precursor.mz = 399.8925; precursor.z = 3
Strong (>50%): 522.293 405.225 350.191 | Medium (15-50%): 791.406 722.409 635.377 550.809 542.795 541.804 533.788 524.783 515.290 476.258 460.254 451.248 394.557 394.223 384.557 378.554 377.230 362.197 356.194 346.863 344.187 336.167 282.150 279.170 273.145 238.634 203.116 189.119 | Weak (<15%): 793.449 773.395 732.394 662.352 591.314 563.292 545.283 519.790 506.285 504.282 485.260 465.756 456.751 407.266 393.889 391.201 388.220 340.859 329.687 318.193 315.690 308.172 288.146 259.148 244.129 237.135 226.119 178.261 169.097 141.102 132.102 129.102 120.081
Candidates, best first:
#1 PAVHASLDKFL [99%]
Modifications: none
Calculated monoisotopic mass: 1196.6554 Da
Mass error: +0.3 ppm
Intensity explained: 72%
Bonds covered: 10 of 10
Residues whose order the peaks leave open: none
Ions assigned: 132.102: y1, 279.170: y2, 407.266: y3, 522.293: y4, 635.377: y5, 318.193: y5²⁺, 722.409: y6, 793.449: y7, 465.756: y8²⁺, 515.290: y9²⁺, 550.809: y10²⁺, 169.097: b2, 405.225: b4, 203.116: b4²⁺, 476.258: b5, 238.634: b5²⁺, 563.292: b6, 282.150: b6²⁺, 791.406: b8, 460.254: b9²⁺, 533.788: b10²⁺, 504.282: y4-H2O, 388.220: y7-H2O²⁺, 456.751: y8-H2O²⁺, 506.285: y9-H2O²⁺, 541.804: y10-H2O²⁺, 545.283: b6-H2O, 273.145: b6-H2O²⁺, 329.687: b7-H2O²⁺, 773.395: b8-H2O, 451.248: b9-H2O²⁺, 524.783: b10-H2O²⁺, 141.102: a2, 377.230: a4, 393.889: precursor-H2O³⁺, 237.135: VH internal, 244.129: DK internal, 308.172: AVH internal, 391.201: DKF internal, 120.081: imm(F), 394.223: precursor-H2O³⁺ isotope, 394.557: precursor-H2O³⁺ 2nd isotope

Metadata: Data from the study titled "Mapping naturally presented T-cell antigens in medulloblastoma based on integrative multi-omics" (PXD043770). Sample origin: Homo sapiens. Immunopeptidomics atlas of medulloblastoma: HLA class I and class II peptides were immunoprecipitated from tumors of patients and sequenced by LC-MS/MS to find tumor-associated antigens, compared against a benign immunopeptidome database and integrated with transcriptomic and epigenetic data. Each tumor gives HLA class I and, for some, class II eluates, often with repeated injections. Sample details: material: brain tumor tissue; clinical group: medulloblastoma; extract: HLA class I immunoprecipitation (W6/32). Protease digestion: not performed. Recorded with CID fragmentation (instrument: Orbitrap Fusion Lumos).